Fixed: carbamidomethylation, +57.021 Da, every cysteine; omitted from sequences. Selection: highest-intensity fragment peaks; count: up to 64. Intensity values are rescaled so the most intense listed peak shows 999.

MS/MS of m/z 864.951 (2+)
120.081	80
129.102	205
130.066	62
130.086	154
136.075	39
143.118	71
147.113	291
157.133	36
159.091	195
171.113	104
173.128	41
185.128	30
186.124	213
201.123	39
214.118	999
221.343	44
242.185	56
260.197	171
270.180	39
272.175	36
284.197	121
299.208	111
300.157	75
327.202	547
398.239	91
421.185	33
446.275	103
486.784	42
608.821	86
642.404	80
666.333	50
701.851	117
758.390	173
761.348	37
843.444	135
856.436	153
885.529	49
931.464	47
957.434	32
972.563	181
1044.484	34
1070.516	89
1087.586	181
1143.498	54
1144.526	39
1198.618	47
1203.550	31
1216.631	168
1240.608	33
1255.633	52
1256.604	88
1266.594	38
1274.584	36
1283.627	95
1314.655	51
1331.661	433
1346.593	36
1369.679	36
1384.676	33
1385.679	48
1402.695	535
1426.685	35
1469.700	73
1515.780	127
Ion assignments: 147.113 = y1 +K; 260.197 = y2 +L; 446.275 = y3 +W; 885.529 = y7; 972.563 = y8 +S; 486.784 = y8^2; 1087.586 = y9 +D; 1216.631 = y10 +E; 608.821 = y10^2; 1331.661 = y11 +D; 666.333 = y11^2; 1402.695 = y12 +A; 701.851 = y12^2; 1515.780 = y13 +L; 758.390 = y13^2; 214.118 = b2 +(carb)-GI; 327.202 = b3 +L; 398.239 = b4 +A; 1283.627 = b12; 1469.700 = b13 +W; 129.102 = y1-H2O; 130.086 = y1-NH3; 242.185 = y2-H2O; 1198.618 = y10-H2O; 1384.676 = y12-H2O; 1385.679 = y12-NH3; 1266.594 = b12-NH3; 186.124 = a2; 299.208 = a3; 1255.633 = a12; 856.436 = parent-NH3^2; 157.133 = int(LA-CO); 185.128 = int(LA); 300.157 = int(LAD); 159.091 = imm W
Ranking:
1. (carb)-GILADEDSSRPVWLK, very strong
Bonds covered: 10 of 14
From protein: Fatty acid synthase (FASN, P49327)
Organism: Homo sapiens
Neutral mass: 1727.887 Da

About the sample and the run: The sample originates from Homo sapiens. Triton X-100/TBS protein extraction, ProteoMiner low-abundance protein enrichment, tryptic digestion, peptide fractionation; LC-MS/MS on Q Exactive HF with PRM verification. The sample: material: liver tissue; method: LC-MS/MS, Q Exactive HF. Protease: trypsin. These are HCD spectra.